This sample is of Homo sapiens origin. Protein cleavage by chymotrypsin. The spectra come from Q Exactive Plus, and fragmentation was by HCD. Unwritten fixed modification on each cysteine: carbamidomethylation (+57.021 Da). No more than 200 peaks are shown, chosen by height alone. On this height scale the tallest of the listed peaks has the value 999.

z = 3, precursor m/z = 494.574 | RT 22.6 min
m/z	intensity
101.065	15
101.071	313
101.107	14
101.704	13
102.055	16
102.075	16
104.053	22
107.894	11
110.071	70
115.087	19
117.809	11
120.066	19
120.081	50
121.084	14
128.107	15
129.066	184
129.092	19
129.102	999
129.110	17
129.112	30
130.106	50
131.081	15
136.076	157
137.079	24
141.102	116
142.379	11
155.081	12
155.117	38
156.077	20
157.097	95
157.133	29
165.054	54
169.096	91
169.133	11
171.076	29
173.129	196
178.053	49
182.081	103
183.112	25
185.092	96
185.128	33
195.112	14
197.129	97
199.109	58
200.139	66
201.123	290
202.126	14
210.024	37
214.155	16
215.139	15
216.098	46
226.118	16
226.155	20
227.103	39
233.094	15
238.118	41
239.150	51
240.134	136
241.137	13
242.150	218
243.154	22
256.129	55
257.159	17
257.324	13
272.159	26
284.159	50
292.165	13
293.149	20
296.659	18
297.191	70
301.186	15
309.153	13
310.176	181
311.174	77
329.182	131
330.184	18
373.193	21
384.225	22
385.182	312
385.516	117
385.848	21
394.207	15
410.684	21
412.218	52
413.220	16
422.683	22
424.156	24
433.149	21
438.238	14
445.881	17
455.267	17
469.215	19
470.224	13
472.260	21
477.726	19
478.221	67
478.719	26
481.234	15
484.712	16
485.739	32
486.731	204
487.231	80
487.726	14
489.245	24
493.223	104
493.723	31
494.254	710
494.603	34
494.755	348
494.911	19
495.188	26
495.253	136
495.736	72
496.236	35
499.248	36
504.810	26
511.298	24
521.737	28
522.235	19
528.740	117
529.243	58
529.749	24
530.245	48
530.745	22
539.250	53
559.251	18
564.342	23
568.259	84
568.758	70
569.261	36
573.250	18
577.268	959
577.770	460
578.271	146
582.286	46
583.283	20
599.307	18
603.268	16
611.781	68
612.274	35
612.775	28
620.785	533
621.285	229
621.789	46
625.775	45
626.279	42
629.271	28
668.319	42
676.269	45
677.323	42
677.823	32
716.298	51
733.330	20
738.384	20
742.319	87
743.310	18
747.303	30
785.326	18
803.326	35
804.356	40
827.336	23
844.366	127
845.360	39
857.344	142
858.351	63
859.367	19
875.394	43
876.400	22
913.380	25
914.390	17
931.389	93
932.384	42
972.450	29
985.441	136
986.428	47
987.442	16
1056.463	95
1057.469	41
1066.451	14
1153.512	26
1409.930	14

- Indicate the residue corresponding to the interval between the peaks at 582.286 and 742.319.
  For a gap of 160.033, the match is cysteine (C) with carbamidomethylation, with residue mass 160.031.

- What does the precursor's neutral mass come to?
  Mass (neutral) 1480.700 Da, computed as (m/z − 1.00728) × 3.

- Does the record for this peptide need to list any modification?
  No, none to report.

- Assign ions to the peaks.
  a(2) (101.07); immonium K (101.11); b(2) (129.07); immonium Y (136.08); immonium Y iso1 (137.08); PA-CO internal (141.10); SP-CO internal (157.10); AL-CO internal (157.13); PA internal (169.10); LS-CO internal (173.13); y(1) (182.08); LS-H2O internal (183.11); SP internal (185.09); AL internal (185.13); AK internal (200.14); LS internal (201.12); LS internal iso1 (202.13); a(3) (214.16); SQ internal (216.10); SPA-H2O internal (238.12); b(3) (242.15); b(3) iso1 (243.15); SPA internal (256.13); QK internal (257.16); ALS internal (272.16); y(2)-H2O (292.17); y(2)-NH3 (293.15); PAK internal (297.19); a(4) (301.19); y(2) (310.18); b(4)-H2O (311.17); b(4) (329.18); b(4) iso1 (330.18); SPAK internal (384.23); PAKD internal (412.22); PAKD internal iso1 (413.22); CGSQ internal (433.15); y(3) (438.24); y(8)-NH3++ (484.71); y(9)++ (528.74); y(9)++ iso1 (529.24); y(9)++ iso2 (529.75); y(10)-H2O++ (568.26); y(10)-H2O++ iso1 (568.76); y(10)-H2O++ iso2 (569.26); y(10)++ (577.27); y(10)++ iso1 (577.77); y(10)++ iso2 (578.27); y(5) (582.29); y(11)-H2O++ (611.78); y(11)-NH3++ (612.27); y(11)-NH3++ iso1 (612.78); y(11)++ (620.79); y(11)++ iso1 (621.29); y(11)++ iso2 (621.79); PAKDCG internal (629.27); y(12)-H2O++ (668.32); y(12)++ (677.32); y(12)++ iso1 (677.82); y(6) (742.32); y(7) (857.34); y(7) iso1 (858.35); y(8) (985.44)

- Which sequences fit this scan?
  GALSPAKDCGSQKY
Estimated probability: 0.99